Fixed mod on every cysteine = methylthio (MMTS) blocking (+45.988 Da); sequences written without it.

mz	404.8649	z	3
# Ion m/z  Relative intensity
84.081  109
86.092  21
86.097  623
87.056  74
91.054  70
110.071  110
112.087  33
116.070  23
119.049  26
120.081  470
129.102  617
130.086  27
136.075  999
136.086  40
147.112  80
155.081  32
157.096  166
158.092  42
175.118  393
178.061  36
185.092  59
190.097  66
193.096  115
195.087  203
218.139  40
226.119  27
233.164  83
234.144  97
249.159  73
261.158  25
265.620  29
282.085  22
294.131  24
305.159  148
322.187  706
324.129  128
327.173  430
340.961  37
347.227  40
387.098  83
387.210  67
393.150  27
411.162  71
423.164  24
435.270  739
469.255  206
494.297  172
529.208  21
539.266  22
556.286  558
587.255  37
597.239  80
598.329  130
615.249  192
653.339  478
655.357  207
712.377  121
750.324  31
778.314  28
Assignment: GHESFGYIFR - confident
Calculated monoisotopic mass: 1211.5724 Da | Precursor error: +0.4 ppm | Bonds covered: 8 of 9 | Organism: Saccharomyces cerevisiae | Order taken from the database: G1-H2
Annotation: 136.075 [immonium Y], 435.270 [y3], 322.187 [y2], 86.097 [immonium L/I], 120.081 [immonium F], 175.118 [y1], 655.357 [y5], 195.087 [b2], 615.249 [b6], 305.159 [y2-NH3], 598.329 [y4], 324.129 [b3], 110.071 [immonium H], 233.164 [IF-CO internal], 597.239 [b6-H2O], 411.162 [b4], 158.092 [y1-NH3], 218.139 [y3^2+], 587.255 [a6], 112.087 [immonium R-NH3], 778.314 [b7], 393.150 [b4-H2O], 261.158 [IF internal]

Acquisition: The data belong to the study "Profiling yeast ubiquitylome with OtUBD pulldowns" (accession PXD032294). Sample organism: Saccharomyces cerevisiae. Conditions of this sample: material: whole cell lysate, affinity pulldown eluate; medium: YPD; time: mid-exponential phase. Protease for the digest: trypsin. Spectra were acquired on Q Exactive.